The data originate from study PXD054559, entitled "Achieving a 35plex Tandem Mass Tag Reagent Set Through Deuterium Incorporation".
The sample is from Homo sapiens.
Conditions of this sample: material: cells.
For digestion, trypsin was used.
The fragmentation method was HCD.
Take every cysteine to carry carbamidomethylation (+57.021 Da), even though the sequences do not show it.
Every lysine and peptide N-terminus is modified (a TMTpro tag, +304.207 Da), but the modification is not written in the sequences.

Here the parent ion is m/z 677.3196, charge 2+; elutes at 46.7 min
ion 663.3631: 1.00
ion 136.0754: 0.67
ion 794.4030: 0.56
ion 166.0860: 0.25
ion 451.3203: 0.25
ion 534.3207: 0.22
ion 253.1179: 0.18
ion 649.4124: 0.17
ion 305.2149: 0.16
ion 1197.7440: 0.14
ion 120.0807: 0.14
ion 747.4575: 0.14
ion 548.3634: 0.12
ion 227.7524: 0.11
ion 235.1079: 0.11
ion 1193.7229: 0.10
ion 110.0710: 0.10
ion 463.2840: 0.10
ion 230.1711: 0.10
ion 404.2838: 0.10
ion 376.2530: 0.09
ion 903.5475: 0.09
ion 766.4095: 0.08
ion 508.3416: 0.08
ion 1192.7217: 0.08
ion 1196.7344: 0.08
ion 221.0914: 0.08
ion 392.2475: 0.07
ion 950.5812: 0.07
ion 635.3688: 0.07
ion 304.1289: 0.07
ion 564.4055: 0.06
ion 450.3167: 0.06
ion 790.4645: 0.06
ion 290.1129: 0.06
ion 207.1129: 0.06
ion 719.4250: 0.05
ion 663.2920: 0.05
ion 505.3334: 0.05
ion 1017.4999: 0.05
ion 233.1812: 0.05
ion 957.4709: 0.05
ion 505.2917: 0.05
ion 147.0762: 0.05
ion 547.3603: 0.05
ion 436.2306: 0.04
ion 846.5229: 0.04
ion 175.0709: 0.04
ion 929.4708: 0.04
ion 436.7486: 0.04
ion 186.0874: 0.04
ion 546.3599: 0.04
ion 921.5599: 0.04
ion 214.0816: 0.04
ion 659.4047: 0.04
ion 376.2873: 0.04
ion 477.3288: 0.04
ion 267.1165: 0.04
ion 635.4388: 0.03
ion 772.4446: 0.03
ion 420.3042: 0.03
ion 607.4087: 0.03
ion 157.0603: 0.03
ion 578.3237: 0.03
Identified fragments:
166.0860	y1
253.1179	y2
392.2475	b1
463.2840	b2
534.3207	b3
663.3631	b4
794.4030	b5
957.4709	b6
235.1079	y2-H2O
635.3688	a4
766.4095	a5
929.4708	a6
147.0762	int(SS-CO)
157.0603	int(SS-H2O)
175.0709	int(SS)
221.0914	int(YG)
120.0807	immonium F
136.0754	immonium Y
305.2149	whole tag
Peptide: SAAEMYGSSF 99%
Mods: only the fixed ones
Theoretical neutral mass: 1352.6243 Da
Share of listed intensity explained: 55%
Cleavage: one end was not made by the enzyme
Residues the ladder does not order: G7-S8